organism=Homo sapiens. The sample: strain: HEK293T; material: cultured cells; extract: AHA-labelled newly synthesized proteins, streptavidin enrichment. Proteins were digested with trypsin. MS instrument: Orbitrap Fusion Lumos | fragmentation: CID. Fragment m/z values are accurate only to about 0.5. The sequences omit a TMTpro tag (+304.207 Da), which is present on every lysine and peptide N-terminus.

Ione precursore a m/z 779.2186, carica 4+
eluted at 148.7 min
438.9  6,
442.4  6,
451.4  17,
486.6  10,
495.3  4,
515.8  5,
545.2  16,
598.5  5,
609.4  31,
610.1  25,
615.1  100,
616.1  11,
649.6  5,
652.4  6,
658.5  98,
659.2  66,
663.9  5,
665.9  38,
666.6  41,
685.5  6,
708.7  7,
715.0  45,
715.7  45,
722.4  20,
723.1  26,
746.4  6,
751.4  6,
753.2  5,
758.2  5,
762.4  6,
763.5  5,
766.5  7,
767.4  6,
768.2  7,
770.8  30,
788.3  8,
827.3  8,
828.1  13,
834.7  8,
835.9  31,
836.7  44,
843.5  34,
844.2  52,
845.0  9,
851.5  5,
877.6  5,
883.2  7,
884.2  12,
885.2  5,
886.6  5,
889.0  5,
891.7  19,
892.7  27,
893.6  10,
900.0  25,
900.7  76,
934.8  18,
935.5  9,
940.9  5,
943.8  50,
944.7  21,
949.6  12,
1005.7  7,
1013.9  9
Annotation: 451.4 (y1 +K), 615.1 (y5^2+), 658.5 (y6^2+ +S), 715.0 (y7^2+ +I), 835.9 (y9^2+ +NQ), 892.7 (y10^2+ +L), 1013.9 (y12^2+ +EL), 652.4 (b3 +FLS), 545.2 (b7^2+), 609.4 (b8^2+ +E), 665.9 (b9^2+ +L), 722.4 (b10^2+ +L), 843.5 (b12^2+ +NQ), 900.0 (b13^2+ +I), 943.8 (b14^2+ +S)
Putative IDs:
- FLSHSLVELLNQISPTFKK, 0.99
Modifications: only the fixed ones
Formula: C127[13C]21H240N28[15N]6O37
Monoisotopic mass: 3112.8470 Da
Precursor error: -0.6 ppm
Protein match: Clustered mitochondria protein homolog (CLUH, O75153)
Residues: 277-295
Residues the ladder does not order: F1-S3, H4-V7, N11-Q12, P15-K18